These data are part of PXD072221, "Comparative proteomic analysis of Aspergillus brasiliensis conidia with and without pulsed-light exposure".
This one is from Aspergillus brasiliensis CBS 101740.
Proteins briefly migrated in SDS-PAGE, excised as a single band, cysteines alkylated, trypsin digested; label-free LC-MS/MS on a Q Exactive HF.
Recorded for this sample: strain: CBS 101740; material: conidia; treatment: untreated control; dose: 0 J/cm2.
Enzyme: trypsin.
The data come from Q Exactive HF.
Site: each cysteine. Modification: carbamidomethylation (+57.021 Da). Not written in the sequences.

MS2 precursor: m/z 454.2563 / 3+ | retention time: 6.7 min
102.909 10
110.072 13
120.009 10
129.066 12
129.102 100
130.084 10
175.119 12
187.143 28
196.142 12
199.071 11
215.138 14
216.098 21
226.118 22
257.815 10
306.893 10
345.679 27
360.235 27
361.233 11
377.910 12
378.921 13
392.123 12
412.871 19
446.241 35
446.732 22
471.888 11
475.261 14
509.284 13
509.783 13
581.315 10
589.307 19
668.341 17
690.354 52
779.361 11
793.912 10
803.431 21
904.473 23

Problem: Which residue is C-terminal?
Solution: Arginine (R)

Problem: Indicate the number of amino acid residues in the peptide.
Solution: 12 amino acid residues.

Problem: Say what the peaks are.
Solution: {"y1 +R": 175.119, "y3 +KG": 360.235, "y4 +D": 475.261, "y5 +N": 589.307, "y6 +T": 690.354, "y6++": 345.679, "y7 +I": 803.431, "y8 +T": 904.473, "y9++ +I": 509.284, "b2 +TN": 216.098, "b2-NH3": 199.071, "y9++ isotope": 509.783}

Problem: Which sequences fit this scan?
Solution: TNKITITNDKGR
Estimated probability: 99%
Alternative assignments: nothing close

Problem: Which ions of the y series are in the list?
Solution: y1, y3, y4, y5, y6, y7, y8 and y9.

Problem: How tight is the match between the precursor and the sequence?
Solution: The m/z should be 454.2563 in theory, so the error is 0.0 ppm.

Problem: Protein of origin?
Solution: Endoplasmic reticulum chaperone BIP (ASPBRDRAFT_54786, A0A1L9UND1), residues 496 to 507.

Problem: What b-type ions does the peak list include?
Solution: b2.